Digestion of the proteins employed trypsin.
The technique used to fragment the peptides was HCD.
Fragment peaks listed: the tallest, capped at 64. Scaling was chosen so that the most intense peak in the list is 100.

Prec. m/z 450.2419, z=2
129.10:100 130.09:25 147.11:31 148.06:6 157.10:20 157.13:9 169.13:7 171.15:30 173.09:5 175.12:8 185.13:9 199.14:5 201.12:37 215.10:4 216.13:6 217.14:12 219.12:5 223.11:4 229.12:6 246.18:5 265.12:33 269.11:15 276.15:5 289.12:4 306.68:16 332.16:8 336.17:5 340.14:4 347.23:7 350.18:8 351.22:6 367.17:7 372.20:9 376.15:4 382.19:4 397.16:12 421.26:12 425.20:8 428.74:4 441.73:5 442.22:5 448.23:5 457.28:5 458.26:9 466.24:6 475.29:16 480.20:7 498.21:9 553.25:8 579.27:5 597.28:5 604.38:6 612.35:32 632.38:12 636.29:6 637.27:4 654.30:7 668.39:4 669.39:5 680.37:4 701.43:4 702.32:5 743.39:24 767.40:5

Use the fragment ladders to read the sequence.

The neutral mass of the precursor (m/z 450.2419, 2+) is 898.469 Da.

y ions, from the C-terminus, starting at water plus a proton (19.018):
y1 147.11: +128.09 = K
y2 246.18: +99.07 = V
y3 347.23: +101.05 = T
y4 475.29: +128.06 = Q
y5 612.35: +137.06 = H
y6 743.39: +131.04 = M
From the last y ion up to MH+: 156.09 = a gap (could be R, or G + V, in either order)

We read the b series from the N-terminus, starting from a proton (1.007):
b ion 157.10: +156.09 = a gap (could be R, or G + V, in either order)
b ion 425.20: +268.10 = a gap (could be H + M, in either order)
b ion 553.25: +128.05 = Q
b ion 654.30: +101.05 = T
Step from the last b ion to MH+ less water: 227.17 = a gap (could be K + V, in either order)

These singly charged ions give only part of the sequence: {156.09}MHQTVK.

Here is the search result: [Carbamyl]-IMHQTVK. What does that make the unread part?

[Carbamyl]-I weighs 156.090, for the gap of 156.09.
Total: 898.469 Da calculated, 898.469 Da from the precursor.

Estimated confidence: 99%
Explained peaks: {"a1": 129.10, "y1-NH3": 130.09, "y1": 147.11, "b1": 157.10, "TV internal": 201.12, "y2": 246.18, "MH internal": 269.11, "y5(2+)": 306.68, "y3": 347.23, "HQT internal": 367.17, "y6(2+)": 372.20, "MHQ internal": 397.16, "b3": 425.20, "prec-NH3(2+)": 441.73, "y4-H2O": 457.28, "y4-NH3": 458.26, "HQTV internal": 466.24, "y4": 475.29, "MHQT internal": 498.21, "b4": 553.25, "y5": 612.35, "b5-H2O": 636.29, "b5-NH3": 637.27, "b5": 654.30, "y6": 743.39}